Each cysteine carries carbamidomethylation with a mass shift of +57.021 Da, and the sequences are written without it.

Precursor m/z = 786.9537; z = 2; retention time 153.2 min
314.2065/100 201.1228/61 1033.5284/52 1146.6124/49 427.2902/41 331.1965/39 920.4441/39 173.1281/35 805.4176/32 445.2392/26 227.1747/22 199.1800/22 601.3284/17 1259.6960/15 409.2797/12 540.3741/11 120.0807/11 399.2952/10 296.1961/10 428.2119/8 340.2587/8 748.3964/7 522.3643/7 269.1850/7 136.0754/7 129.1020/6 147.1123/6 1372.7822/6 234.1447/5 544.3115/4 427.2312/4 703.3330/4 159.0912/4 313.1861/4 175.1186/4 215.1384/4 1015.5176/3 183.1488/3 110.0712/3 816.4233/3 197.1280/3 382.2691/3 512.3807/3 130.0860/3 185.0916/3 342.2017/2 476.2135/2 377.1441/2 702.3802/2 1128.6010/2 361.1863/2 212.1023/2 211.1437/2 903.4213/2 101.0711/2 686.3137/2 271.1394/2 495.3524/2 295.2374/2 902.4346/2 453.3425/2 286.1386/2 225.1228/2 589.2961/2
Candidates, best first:
1. TLVLILDGFGVNPSK, moderate, 75%
Measured neutral mass: 1571.893 Da
Fragment ions:
m/z 120.0807: F immonium
m/z 129.1020: y1-H2O
m/z 130.0860: y1-NH3
m/z 147.1123: y1
m/z 185.0916: internal PS
m/z 197.1280: b2-H2O
m/z 199.1800: internal LI-CO
m/z 212.1023: internal NP
m/z 215.1384: b2
m/z 227.1747: internal LI
m/z 234.1447: y2
m/z 271.1394: internal GVN
m/z 286.1386: internal LDG
m/z 296.1961: b3-H2O
m/z 313.1861: y3-H2O
m/z 314.2065: b3
m/z 331.1965: y3
m/z 340.2587: internal LIL
m/z 342.2017: internal ILD
m/z 361.1863: internal GFGV
m/z 377.1441: internal DGFG
m/z 399.2952: a4
m/z 409.2797: b4-H2O
m/z 427.2312: y4-H2O
m/z 427.2902: b4
m/z 428.2119: y4-NH3
m/z 445.2392: y4
m/z 512.3807: a5
m/z 522.3643: b5-H2O
m/z 540.3741: b5
m/z 544.3115: y5
m/z 601.3284: y6
m/z 748.3964: y7
m/z 805.4176: y8
m/z 902.4346: y9-H2O
m/z 903.4213: y9-NH3
m/z 920.4441: y9
m/z 1015.5176: y10-H2O
m/z 1033.5284: y10
m/z 1128.6010: y11-H2O
m/z 1146.6124: y11
m/z 1259.6960: y12

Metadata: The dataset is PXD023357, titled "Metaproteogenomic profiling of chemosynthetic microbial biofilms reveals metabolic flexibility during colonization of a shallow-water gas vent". Experimental condition: organism: microbial mat metagenome (Epsilon- and Gammaproteobacteria); material: filamentous microbial biofilm; setting: shallow-water marine gas vent, about 3 m depth; extract: total protein, Laemmli buffer and urea, in-gel trypsin digest; method: label-free nanoLC-MS/MS, C18, Q Exactive HF, data-dependent acquisition. Proteins were cut into peptides with trypsin.